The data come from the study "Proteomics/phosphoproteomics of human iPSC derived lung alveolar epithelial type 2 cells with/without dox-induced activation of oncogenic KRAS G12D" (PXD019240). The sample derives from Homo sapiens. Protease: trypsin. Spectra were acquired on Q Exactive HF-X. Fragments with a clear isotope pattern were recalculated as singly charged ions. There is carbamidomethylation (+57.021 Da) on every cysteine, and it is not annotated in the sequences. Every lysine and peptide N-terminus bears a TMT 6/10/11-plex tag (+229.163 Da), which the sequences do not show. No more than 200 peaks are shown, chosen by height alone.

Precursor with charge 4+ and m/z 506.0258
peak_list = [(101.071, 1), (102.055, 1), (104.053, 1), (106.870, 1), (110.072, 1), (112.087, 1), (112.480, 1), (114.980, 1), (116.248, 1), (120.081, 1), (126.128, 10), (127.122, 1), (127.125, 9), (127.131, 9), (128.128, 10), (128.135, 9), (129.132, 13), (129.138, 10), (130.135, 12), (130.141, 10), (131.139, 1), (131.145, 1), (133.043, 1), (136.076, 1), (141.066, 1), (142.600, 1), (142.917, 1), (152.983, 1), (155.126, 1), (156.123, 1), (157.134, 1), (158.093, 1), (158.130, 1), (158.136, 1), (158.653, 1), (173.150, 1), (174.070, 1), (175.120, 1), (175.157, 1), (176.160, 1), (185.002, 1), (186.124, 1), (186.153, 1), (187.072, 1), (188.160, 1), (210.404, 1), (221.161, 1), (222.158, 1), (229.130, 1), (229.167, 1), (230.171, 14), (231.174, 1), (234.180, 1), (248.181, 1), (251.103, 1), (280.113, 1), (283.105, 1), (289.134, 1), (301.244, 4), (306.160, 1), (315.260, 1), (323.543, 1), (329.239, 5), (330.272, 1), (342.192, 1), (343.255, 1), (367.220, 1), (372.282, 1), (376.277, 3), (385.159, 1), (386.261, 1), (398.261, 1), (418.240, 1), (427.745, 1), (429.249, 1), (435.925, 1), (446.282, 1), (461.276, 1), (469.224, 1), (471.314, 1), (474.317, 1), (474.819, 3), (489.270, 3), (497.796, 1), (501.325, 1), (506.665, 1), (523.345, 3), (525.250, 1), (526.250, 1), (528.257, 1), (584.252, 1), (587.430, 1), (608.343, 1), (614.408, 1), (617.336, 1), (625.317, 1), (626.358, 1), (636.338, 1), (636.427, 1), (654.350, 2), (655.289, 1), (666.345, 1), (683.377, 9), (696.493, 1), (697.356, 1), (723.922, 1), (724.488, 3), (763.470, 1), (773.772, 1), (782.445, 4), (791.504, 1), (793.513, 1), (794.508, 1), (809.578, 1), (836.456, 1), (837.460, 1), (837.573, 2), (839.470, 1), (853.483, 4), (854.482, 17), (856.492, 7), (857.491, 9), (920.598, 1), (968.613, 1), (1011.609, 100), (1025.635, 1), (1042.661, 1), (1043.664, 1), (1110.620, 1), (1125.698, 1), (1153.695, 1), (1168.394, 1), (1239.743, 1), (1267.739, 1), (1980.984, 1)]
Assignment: KHIMGQNVADYMR
Confidence in the match: 0.90
Alternative assignments: n/a
Modifications: only the fixed ones; Backbone bonds with an ion: 12 of 12; From protein: Large ribosomal subunit protein uL18 (RPL5, P46777); Residues: 197-209; Taxon: Homo sapiens; Order not fixed by the main ion series: none
Labelled peaks:
y1	175.120
y2	306.160
y3	469.224
y4	584.252
y5	655.289
b1	587.430
b2	724.488
b3	837.573
b4	968.613
b4^3+	323.543
b5	1025.635
b6	1153.695
b7	1267.739
y1-NH3	158.093
y2-NH3	289.134
a2	696.493
a3	809.578
a6	1125.698
a7	1239.743
immonium Q	101.071
immonium M	104.053
immonium H	110.072
immonium R-NH3	112.087
immonium Y	136.076
intact tag	230.171
reporter ion	126.128
reporter ion	127.122
reporter ion	127.125
reporter ion	127.131
reporter ion	128.128
reporter ion	128.135
reporter ion	129.132
reporter ion	129.138
reporter ion	130.135
reporter ion	130.141
reporter ion	131.139
reporter ion	131.145
intact tag isotope	231.174